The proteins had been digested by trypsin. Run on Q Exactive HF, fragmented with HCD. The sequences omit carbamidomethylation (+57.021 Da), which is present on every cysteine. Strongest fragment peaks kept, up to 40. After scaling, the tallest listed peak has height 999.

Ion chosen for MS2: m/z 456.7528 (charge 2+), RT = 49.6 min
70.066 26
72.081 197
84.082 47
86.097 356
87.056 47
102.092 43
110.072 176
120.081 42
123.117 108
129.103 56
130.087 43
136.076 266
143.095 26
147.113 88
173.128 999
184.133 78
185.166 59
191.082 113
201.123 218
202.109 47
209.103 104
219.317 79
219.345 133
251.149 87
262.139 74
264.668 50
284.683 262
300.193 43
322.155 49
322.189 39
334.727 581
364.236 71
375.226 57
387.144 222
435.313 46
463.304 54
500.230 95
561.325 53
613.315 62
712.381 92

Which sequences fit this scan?
SIVLLHAC (confidence 0.95)

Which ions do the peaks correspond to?
387.144 -> y3, 500.230 -> y4, 613.315 -> y5, 712.381 -> y6, 201.123 -> b2, 300.193 -> b3, 173.128 -> a2, 209.103 -> internal-HA, 251.149 -> internal-LH, 322.189 -> internal-LHA, 364.236 -> internal-LLH, 463.304 -> internal-VLLH, 72.081 -> immonium V, 86.097 -> immonium L/I, 110.072 -> immonium H

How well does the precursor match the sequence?
We calculate m/z 456.7522, so the error is +1.3 ppm.